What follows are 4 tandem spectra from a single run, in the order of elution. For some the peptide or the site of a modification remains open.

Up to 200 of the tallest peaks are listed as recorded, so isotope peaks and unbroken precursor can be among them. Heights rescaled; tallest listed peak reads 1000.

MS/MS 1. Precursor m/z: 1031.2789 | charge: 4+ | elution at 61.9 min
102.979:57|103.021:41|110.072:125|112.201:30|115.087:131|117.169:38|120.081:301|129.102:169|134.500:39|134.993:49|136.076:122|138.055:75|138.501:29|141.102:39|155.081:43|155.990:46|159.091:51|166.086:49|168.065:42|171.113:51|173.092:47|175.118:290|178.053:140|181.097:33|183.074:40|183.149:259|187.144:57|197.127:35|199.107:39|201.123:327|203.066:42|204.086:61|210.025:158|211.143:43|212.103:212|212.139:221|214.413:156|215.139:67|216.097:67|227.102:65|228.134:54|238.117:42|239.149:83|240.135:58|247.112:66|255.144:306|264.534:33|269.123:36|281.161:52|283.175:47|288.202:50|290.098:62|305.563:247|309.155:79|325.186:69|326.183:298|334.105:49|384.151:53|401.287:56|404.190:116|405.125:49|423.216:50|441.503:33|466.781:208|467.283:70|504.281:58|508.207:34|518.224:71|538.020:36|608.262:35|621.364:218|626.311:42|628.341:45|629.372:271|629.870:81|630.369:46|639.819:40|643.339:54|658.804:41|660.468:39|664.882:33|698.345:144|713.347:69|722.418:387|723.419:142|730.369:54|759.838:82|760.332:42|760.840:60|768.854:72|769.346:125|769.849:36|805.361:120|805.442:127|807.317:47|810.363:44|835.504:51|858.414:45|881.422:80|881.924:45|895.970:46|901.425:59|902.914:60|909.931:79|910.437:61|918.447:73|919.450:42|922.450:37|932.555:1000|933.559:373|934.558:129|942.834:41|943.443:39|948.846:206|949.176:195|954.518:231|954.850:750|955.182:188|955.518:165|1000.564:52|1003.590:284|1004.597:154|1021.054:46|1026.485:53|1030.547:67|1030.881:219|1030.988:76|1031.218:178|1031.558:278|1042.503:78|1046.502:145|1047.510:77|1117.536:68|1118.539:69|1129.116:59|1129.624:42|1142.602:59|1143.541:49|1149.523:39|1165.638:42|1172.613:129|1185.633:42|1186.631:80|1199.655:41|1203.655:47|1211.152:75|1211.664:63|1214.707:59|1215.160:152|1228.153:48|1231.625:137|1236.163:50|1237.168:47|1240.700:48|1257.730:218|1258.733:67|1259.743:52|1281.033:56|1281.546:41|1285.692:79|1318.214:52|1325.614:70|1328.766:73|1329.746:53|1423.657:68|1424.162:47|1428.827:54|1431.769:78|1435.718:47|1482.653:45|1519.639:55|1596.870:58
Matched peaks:
110.072  imm(H)
120.081  b2-H2O^2
136.076  imm(Y)
159.091  imm(W)
175.118  y1
239.149  b2-H2O
240.135  b2-NH3
288.202  y2
290.098  internal DSS
401.287  y3
405.125  internal DSSD
423.216  internal VHW
466.781  y8^2
467.283  y8^2 isotope
518.224  internal PTGFD
626.311  b6-NH3
643.339  b6
658.804  b13-H2O^2
713.347  b7-NH3
722.418  y6
723.419  y6 isotope
730.369  b7
759.838  b15-H2O^2
835.504  y7
902.914  b18-NH3^2
932.555  y8
933.559  y8 isotope
934.558  y8 2nd isotope
1003.590  y9
1004.597  y9 isotope
1185.633  y21^2
1236.163  y22^2
1423.657  b27-H2O^2
1424.162  b27-H2O^2 isotope
1519.639  b15-NH3
Candidate: QKTGLDSPTGFDSSDITAN(deam)SFTVHWVAPRAPITGYIIR with an M+2 precursor (prob. 0.70) or QKTGLDSPTGFDSSDITANSFTVHWVAPRAPITGYIIR with an M+3 precursor (prob. 0.20)
Either deamidation, or the instrument picked a heavier isotope.
Measured neutral mass: 4121.086 Da (M+2 peak)

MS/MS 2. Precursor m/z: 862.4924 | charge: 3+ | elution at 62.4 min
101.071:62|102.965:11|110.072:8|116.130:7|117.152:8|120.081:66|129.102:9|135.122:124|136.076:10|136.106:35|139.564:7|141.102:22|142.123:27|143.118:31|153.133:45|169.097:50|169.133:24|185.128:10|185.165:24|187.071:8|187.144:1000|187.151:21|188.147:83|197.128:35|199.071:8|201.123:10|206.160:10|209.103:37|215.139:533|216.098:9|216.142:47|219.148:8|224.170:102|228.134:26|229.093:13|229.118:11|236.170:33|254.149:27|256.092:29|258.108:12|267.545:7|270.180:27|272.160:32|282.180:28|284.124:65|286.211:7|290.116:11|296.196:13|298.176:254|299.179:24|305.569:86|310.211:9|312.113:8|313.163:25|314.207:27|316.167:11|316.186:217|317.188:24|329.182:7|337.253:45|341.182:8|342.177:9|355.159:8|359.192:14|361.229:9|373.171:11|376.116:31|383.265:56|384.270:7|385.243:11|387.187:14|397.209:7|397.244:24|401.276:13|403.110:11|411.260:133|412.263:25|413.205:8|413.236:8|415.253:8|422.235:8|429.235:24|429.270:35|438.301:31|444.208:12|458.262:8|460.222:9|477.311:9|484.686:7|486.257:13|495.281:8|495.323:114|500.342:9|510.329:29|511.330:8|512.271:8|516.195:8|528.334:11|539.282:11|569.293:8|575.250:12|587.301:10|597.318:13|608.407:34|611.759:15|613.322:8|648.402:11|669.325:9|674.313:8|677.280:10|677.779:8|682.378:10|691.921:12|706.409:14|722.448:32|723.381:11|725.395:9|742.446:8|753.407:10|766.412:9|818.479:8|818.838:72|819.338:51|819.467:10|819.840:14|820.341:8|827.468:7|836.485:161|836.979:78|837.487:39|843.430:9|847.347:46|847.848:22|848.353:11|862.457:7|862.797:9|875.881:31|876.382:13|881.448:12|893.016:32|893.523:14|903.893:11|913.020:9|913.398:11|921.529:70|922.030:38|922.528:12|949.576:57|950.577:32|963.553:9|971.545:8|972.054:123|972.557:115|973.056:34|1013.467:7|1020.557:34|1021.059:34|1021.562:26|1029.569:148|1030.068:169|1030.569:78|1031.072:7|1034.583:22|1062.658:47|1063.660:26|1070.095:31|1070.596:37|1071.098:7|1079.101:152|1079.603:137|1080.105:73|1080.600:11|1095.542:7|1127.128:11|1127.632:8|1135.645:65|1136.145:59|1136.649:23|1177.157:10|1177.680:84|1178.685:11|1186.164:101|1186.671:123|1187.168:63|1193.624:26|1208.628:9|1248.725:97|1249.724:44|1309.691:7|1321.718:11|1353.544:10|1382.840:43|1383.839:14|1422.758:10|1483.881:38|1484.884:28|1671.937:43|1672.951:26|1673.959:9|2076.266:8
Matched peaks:
135.122  y1-H2O
136.106  y1-NH3
153.133  y1
169.133  y3^2
185.128  internal IA
187.071  internal AD
187.144  a2
188.147  a2 isotope
197.128  b2-H2O
201.123  internal DL-CO
206.160  y2-H2O
215.139  b2
216.142  b2 isotope
224.170  y2
228.134  internal IN
229.093  internal NN
229.118  internal DL
236.170  internal TK(+6)
254.149  internal TGI-H2O
272.160  internal TGI
290.116  internal GMT
296.196  y6-NH3^2
298.176  b3-H2O
299.179  b3-H2O isotope
314.207  internal TIV
316.186  b3
317.188  b3 isotope
329.182  internal TGIG
337.253  y3
342.177  internal INN
373.171  internal VDTG
385.243  internal LGTI
387.187  internal DTGI
401.276  a4
411.260  b4-H2O
412.263  b4-H2O isotope
413.236  internal ADLI
422.235  internal TK(+6)AD
429.235  internal TIVD
429.270  b4
438.301  y4
477.311  y5-H2O
495.323  y5
500.342  a5
510.329  b5-H2O
511.330  b5-H2O isotope
528.334  b5
608.407  y6
691.921  y13^2
722.448  y7
742.446  y14^2
753.407  b15-H2O^2
818.479  y8-H2O
819.467  y8-NH3
827.468  y16-H2O^2
836.485  y8
837.487  y8 isotope
893.016  y17^2
893.523  y17^2 isotope
913.020  y18-NH3^2
921.529  y18^2
922.030  y18^2 isotope
922.528  y18^2 2nd isotope
949.576  y9
950.577  y9 isotope
971.545  b10
972.054  y19^2
972.557  y19^2 isotope
973.056  y19^2 2nd isotope
1020.557  y20-H2O^2
1021.059  y20-H2O^2 isotope
1021.562  y20-H2O^2 2nd isotope
1029.569  y20^2
1030.068  y20^2 isotope
1030.569  y20^2 2nd isotope
1031.072  y20^2 3rd isotope
1062.658  y10
1063.660  y10 isotope
1070.095  y21-H2O^2
1070.596  y21-H2O^2 isotope
1071.098  y21-H2O^2 2nd isotope
1079.101  y21^2
1079.603  y21^2 isotope
1080.105  y21^2 2nd isotope
1080.600  y21^2 3rd isotope
1127.128  y22-NH3^2
1127.632  y22-NH3^2 isotope
1135.645  y22^2
1136.145  y22^2 isotope
1136.649  y22^2 2nd isotope
1177.157  y23-H2O^2
1177.680  y11
1178.685  y11 isotope
1186.164  y23^2
1186.671  y23^2 isotope
1187.168  y23^2 2nd isotope
1248.725  y12
1249.724  y12 isotope
1382.840  y13
1383.839  y13 isotope
1483.881  y14
1484.884  y14 isotope
1671.937  y16
1672.951  y16 isotope
1673.959  y16 2nd isotope
Candidate: TLTIVDTGIGMTK(+6)ADLINNLGTIAK(+6) (prob. 0.50) or TLTLVDTGIGMTK(+6)ADLINNLGTIAK(+6) (prob. 0.50)
The I/L forms fit the peaks equally well.
Measured neutral mass: 2584.455 Da

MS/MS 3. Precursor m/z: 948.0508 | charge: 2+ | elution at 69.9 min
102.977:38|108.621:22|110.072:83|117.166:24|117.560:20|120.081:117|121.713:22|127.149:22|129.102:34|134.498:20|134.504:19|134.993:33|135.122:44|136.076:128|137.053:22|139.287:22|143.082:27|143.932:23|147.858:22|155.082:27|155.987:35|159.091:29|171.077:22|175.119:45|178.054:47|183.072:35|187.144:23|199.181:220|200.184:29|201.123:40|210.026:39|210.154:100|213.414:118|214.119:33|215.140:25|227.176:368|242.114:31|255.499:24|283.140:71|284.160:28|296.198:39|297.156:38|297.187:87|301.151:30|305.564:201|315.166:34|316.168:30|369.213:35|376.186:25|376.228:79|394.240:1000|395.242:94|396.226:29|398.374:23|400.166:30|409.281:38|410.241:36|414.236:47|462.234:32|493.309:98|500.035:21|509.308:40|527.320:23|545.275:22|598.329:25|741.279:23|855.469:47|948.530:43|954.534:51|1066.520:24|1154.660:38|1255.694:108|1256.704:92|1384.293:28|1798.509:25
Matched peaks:
120.081  imm(F)
135.122  y1-H2O
187.144  internal IT-CO
199.181  a2
200.184  a2 isotope
201.123  internal SI
210.154  y2
214.119  internal VN
215.140  internal IT
227.176  b2
242.114  internal PSG
283.140  internal VNS-H2O
284.160  internal VPS
297.156  internal NSI-H2O
297.187  y3
301.151  internal VNS
315.166  internal NSI
376.228  y4-H2O
394.240  y4
395.242  y4 isotope
414.236  internal LVNS
462.234  internal VNTF
493.309  y5
509.308  b5-H2O
527.320  b5
855.469  y8
954.534  y9
1255.694  y12
1256.704  y12 isotope
Candidate: ILVNSITSLVNTFVPSGK(+6) (prob. 0.99)
Explained intensity: 64%
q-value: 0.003
Measured neutral mass: 1894.087 Da

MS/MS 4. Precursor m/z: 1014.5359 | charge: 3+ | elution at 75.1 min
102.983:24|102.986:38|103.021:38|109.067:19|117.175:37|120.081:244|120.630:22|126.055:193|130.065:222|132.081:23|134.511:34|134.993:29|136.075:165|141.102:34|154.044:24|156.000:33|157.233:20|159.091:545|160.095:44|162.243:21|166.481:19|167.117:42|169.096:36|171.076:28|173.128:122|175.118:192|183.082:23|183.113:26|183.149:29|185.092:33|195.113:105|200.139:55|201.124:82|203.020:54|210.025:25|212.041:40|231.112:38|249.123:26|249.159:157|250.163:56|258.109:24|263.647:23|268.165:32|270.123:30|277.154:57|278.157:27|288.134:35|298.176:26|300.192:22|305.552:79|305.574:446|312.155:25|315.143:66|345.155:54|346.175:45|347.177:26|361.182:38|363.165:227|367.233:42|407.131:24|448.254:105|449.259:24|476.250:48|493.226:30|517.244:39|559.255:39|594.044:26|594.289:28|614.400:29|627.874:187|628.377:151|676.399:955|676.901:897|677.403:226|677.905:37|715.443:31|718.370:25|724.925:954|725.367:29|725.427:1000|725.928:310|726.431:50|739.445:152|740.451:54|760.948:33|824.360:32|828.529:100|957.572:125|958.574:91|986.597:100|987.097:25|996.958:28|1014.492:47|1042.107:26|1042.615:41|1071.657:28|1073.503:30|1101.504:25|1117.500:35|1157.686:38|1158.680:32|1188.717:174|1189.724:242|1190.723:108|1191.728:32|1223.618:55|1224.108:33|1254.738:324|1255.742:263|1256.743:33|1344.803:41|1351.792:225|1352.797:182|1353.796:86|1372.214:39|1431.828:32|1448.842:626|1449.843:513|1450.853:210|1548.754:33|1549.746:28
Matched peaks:
120.081  imm(F)
141.102  internal AP-CO
159.091  imm(W)
160.095  imm(W) isotope
167.117  internal PP-CO
169.096  internal AP
173.128  internal VT-CO
175.118  y1
183.113  internal VT-H2O
185.092  internal PS
195.113  internal PP
201.124  internal VT
231.112  b2-H2O
249.123  b2
268.165  internal IGP
270.123  internal TW-H2O
288.134  internal TW
298.176  internal PSI
345.155  b3-H2O
363.165  b3
448.254  a4
449.259  a4 isotope
476.250  b4
614.400  y5
627.874  y11^2
628.377  y11^2 isotope
676.399  y12^2
676.901  y12^2 isotope
677.403  y12^2 2nd isotope
677.905  y12^2 3rd isotope
715.443  y6
724.925  y13^2
725.427  y13^2 isotope
725.928  y13^2 2nd isotope
726.431  y13^2 3rd isotope
828.529  y7
957.572  y8
958.574  y8 isotope
1157.686  y10
1158.680  y10 isotope
1254.738  y11
1255.742  y11 isotope
1256.743  y11 2nd isotope
1351.792  y12
1352.797  y12 isotope
1353.796  y12 2nd isotope
1431.828  y13-NH3
1448.842  y13
1449.843  y13 isotope
1450.853  y13 2nd isotope
Candidate: FTNIGPDTMRVTWAPPPSIELTNLLVR with an M+3 precursor (prob. 0.90)
Explained intensity: 71%
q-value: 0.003
Measured neutral mass: 3040.586 Da (M+3 peak)

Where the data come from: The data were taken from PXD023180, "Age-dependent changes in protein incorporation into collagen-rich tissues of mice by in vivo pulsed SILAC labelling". In terms of species, the sample is from Mus musculus. The sample: treatment: pulsed SILAC heavy lysine diet. Protease for the digest: trypsin. For these spectra the fragmentation method was HCD.